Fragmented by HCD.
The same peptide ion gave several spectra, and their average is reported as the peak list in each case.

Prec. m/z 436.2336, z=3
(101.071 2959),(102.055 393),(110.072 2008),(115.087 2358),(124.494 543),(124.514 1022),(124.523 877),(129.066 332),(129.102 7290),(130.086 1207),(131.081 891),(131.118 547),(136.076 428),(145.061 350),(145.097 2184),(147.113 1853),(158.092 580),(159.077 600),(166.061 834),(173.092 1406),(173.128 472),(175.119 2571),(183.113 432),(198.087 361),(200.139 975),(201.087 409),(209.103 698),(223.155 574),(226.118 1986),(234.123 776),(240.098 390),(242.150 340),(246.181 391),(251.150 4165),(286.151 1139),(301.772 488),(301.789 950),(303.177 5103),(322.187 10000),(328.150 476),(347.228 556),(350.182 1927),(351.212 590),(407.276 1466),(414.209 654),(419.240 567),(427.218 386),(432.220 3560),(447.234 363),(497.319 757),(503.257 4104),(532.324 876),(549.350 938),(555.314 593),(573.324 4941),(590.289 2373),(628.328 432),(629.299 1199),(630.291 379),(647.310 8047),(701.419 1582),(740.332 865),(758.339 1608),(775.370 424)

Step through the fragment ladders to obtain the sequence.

Converting the precursor at m/z 436.2336 (3+) to neutral mass gives 1305.679 Da.

Starting from water plus a proton (19.018), the y series reads from the C-terminus:
y1 175.119: +156.101 = R
y2 303.177: +128.058 = Q
y3 432.220: +129.043 = E
y4 503.257: +71.037 = A
y5 590.289: +87.032 = S
y6 647.310: +57.021 = G
y7 775.370: +128.060 = Q
Beyond the last y ion, up to the whole peptide (MH+): 531.32 = an unresolved gap

b series, read from the N-terminus, starting from a proton (1.007):
b2 251.150: +250.143 = a gap, perhaps H + L/I
b3 322.187: +71.037 = A
b5 532.324: +210.137 = a gap, perhaps L/I + P

Result: [250.143 Da]A[210.137 Da]QGSAEQR, incomplete where a mass is shown.

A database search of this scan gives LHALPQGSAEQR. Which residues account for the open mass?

250.143 = LH (calculated 250.143)
210.137 = LP (calculated 210.137)
Its calculated mass is 1305.679 Da, and the precursor gives 1305.679.

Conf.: 98%
Fragment ions: 322.19 b3; 647.31 y6; 303.18 y2; 251.15 b2; 503.26 y4; 432.22 y3; 101.07 imm. Q; 175.12 y1; 590.29 y5; 110.07 imm. H; 226.12 internal PQ; 758.34 y7-NH3; 173.09 internal AE-CO; 629.30 y6-H2O; 286.15 y2-NH3; 131.08 internal SA-CO; 532.32 b5; 209.10 internal HA; 414.21 y3-H2O; 159.08 internal SA; 158.09 y1-NH3; 223.16 a2; 419.24 internal HALP; 775.37 y7; 201.09 internal AE; 102.06 imm. E; 145.06 internal GS